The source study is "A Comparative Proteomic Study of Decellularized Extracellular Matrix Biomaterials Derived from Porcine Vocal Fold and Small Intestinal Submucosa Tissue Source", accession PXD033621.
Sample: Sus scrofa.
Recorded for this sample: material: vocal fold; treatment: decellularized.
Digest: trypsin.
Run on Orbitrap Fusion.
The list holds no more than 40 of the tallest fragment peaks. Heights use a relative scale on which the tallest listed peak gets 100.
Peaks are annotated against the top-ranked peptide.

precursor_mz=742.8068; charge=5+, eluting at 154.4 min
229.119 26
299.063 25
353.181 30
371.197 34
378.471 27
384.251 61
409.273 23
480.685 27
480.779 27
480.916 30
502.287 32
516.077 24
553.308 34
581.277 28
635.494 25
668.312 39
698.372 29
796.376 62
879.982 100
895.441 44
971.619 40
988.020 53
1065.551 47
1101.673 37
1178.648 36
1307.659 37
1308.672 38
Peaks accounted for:
mz,ion
581.277,y5+
668.312,y6+
796.376,y7+
895.441,y8+
1065.551,y10+
1178.648,y11+
1307.659,y12+
879.982,y16++
988.020,y18++
502.287,b5+
371.197,b4-H2O+
229.119,int(DI)
1308.672,y12+ isotope
Interpretation: LSSTIPLLNDIVDLQITDPQLLELGLVQSPDGHR
Confidence: fairly high
PTMs: none | Monoisotopic mass: 3708.9938 Da | Precursor error: +1.0 ppm | Explained intensity: 57% | Bond coverage: 10 of 33 | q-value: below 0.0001 | Source protein: BPI fold-containing family A member 1 (BPIFA1, Q5XW65) | Residues: 89-122 | Neutral mass: 3708.998 Da | Order taken from the database: L1-I5, P6-I16, T17-D18, P19-L22, G25-L26, P30-R34